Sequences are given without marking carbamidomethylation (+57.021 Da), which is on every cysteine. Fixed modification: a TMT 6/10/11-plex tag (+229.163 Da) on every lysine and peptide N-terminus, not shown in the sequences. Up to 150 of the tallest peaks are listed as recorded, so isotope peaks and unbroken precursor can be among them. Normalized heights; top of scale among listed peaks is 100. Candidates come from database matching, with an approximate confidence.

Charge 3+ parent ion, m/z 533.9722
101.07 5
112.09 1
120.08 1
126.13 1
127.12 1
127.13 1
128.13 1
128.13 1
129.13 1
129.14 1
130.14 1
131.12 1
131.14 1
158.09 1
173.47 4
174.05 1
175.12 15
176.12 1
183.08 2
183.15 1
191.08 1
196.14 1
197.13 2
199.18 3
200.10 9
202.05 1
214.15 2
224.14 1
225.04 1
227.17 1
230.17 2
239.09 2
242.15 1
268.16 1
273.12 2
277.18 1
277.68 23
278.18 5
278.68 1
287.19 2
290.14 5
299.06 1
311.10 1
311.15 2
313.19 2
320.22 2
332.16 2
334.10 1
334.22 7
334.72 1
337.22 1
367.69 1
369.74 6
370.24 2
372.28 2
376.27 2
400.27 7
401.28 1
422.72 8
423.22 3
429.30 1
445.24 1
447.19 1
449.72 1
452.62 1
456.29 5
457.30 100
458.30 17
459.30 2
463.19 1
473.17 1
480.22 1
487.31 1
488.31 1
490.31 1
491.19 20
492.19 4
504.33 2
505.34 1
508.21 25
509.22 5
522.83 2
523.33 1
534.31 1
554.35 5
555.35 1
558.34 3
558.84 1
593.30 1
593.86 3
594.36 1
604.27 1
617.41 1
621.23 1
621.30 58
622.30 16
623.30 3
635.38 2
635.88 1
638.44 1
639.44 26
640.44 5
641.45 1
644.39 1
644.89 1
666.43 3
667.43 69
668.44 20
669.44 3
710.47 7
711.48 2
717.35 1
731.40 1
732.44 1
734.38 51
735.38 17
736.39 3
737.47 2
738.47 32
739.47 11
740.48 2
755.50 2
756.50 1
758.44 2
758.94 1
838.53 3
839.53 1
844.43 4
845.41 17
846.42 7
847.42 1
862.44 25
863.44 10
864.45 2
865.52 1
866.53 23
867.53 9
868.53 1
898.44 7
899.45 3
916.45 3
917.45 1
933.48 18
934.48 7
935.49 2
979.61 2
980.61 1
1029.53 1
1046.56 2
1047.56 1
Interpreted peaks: y1 +R at 175.12 | y2 +D at 290.14 | y3 +W(+31.99) at 508.21 | y4 +I at 621.30 | y4^2+ at 311.15 | y5 +L at 734.38 | y5^2+ at 367.69 | y6 +Q at 862.44 | y7 +A at 933.48 | y8 +L at 1046.56 | b1 +G at 287.19 | b2 +L at 400.27 | b3 +G at 457.30 | b4 +P at 554.35 | b5 +L at 667.43 | b6 +A at 738.47 | b7 +Q at 866.53 | b8 +L at 979.61 | y1-17 at 158.09 | y2-17 at 273.12 | y3-17 at 491.19 | y4-17 at 604.27 | y5-17 at 717.35 | y6-18 at 844.43 | y6-17 at 845.41 | y6-18^2+ at 422.72 | y7-17 at 916.45 | y8-17 at 1029.53 | a2 at 372.28 | a3 at 429.30 | a5 at 639.44 | a6 at 710.47 | a7 at 838.53 | internal LI-28 at 199.18 | internal AQ at 200.10 | internal QL-28 at 214.15 | internal LI at 227.17 | internal QL at 242.15 | internal LGP at 268.16 | internal LAQ at 313.19 | internal IW(+31.99) at 332.16 | internal W(+31.99)D at 334.10 | internal LIW(+31.99) at 445.24 | internal IW(+31.99)D at 447.19 | internal PLAQL at 523.33 | immonium Q at 101.07 | immonium R-17 at 112.09 | tag ion at 230.17 | reporter ion at 126.13 | reporter ion at 127.12 | reporter ion at 127.13 | reporter ion at 128.13 | reporter ion at 128.13 | reporter ion at 129.13 | reporter ion at 129.14 | reporter ion at 130.14 | reporter ion at 131.14 | y1 M+1 at 176.12 | b2 M+1 at 401.28 | y6-18^2+ M+1 at 423.22 | b3 M+1 at 458.30 | b3 M+2 at 459.30 | y3-17 M+1 at 492.19 | y3 M+1 at 509.22 | b4 M+1 at 555.35 | y4 M+1 at 622.30 | y4 M+2 at 623.30 | a5 M+1 at 640.44 | a5 M+2 at 641.45 | b5 M+1 at 668.44 | b5 M+2 at 669.44 | a6 M+1 at 711.48 | y5 M+1 at 735.38 | y5 M+2 at 736.39 | b6 M+1 at 739.47 | b6 M+2 at 740.48 | a7 M+1 at 839.53 | y6-17 M+1 at 846.42 | y6-17 M+2 at 847.42 | y6 M+1 at 863.44 | y6 M+2 at 864.45 | b7 M+1 at 867.53 | b7 M+2 at 868.53 | y7-17 M+1 at 917.45 | y7 M+1 at 934.48 | y7 M+2 at 935.49 | b8 M+1 at 980.61 | y8 M+1 at 1047.56
Call: GLGPLAQLIW(+31.99)DR 90%
Modified residues: dioxidation on W10
Chemical formula: C70[13C]4H119N18[15N]O20
Calculated mass: 1598.8983 Da
Error: -2.2 ppm
Share of listed intensity explained: 85%
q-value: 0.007
Protein's organism: Chaetomium thermophilum

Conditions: Derived from Thermochaetoides thermophila. Conditions of this sample: strain: CGMCC 3.17990; material: mycelium; medium: CCM medium; time: 3 days growth; temperature: 30, 50 and 55 °C mixed in one TMT set; fraction: 11. Cleaved with trypsin. Precursors were fragmented using HCD; instrument: Q Exactive Plus.